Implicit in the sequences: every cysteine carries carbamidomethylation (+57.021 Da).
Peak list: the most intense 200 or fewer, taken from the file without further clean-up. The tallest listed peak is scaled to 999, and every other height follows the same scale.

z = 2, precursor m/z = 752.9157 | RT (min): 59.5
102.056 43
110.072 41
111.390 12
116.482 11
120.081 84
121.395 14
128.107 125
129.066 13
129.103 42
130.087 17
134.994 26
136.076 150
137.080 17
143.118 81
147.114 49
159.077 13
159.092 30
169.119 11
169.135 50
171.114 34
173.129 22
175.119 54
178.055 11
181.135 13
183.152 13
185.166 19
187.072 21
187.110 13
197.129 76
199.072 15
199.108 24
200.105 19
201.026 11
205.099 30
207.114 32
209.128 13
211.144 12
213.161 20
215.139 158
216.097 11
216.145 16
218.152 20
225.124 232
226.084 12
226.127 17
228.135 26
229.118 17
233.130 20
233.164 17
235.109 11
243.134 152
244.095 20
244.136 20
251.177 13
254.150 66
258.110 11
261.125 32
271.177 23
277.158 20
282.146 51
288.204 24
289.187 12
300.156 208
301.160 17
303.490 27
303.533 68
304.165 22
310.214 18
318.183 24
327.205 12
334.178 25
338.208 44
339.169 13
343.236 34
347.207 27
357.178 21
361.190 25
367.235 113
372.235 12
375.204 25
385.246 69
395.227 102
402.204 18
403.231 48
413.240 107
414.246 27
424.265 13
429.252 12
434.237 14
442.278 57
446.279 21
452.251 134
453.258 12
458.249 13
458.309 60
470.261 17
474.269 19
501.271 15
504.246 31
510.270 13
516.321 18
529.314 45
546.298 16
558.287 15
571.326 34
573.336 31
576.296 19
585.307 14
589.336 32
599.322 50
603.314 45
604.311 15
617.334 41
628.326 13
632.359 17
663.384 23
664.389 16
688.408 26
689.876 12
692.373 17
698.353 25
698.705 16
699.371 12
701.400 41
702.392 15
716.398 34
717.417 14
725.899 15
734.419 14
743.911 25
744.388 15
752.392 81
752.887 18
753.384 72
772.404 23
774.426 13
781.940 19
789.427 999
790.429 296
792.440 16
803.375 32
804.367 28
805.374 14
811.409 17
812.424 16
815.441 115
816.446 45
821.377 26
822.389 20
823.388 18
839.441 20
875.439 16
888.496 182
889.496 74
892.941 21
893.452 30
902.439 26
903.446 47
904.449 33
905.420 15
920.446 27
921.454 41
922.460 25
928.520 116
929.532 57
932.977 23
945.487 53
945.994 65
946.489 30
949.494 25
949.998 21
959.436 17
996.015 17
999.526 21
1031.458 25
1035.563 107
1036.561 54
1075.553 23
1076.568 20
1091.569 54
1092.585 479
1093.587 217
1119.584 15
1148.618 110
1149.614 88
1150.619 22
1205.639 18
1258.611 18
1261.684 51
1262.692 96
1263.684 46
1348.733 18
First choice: ELGIGFVPYSPLGR
How sure: 98%
Alternatives: -
Modifications: none | Molecular formula: C71H109N17O19 | Mass error: +5.5 ppm | Share of listed intensity explained: 57% | Bond coverage: 10 of 13 | Order taken from the database: E1-L2, P11-G13
Annotation:
175.119,y1
442.278,y4
529.314,y5
692.373,y6
789.427,y7
888.496,y8
1035.563,y9
1092.585,y10
1262.692,y12
243.134,b2
300.156,b3
413.240,b4
470.261,b5
617.334,b6
716.398,b7
424.265,y4-H2O
772.404,y7-NH3
1075.553,y10-NH3
225.124,b2-H2O
282.146,b3-H2O
395.227,b4-H2O
452.251,b5-H2O
599.322,b6-H2O
102.056,a1
215.139,a2
385.246,a4
589.336,a6
688.408,a7
743.911,prec-H2O^2
143.118,internal LG-CO
169.135,internal VP-CO
171.114,internal LG
197.129,internal VP
205.099,internal GF
211.144,internal PL
228.135,internal GIG
233.130,internal PY-CO
261.125,internal PY
304.165,internal GFV
318.183,internal IGF
375.204,internal GIGF
120.081,immonium F
136.076,immonium Y
137.080,immonium Y M+1
216.145,a2 M+1
226.127,b2-H2O M+1
244.136,b2 M+1
301.160,b3 M+1
414.246,b4 M+1
453.258,b5-H2O M+1
790.429,y7 M+1
889.496,y8 M+1
1036.561,y9 M+1
1093.587,y10 M+1
1263.684,y12 M+1

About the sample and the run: The specimen is from Cohnella sp. Experimental condition: strain: 56 VKM B-36720; genome: JAZDQE000000000; material: culture supernatant (secretome); extract: in-gel tryptic digest. Digestion was done with trypsin. Acquisition: HCD on Q Exactive HF.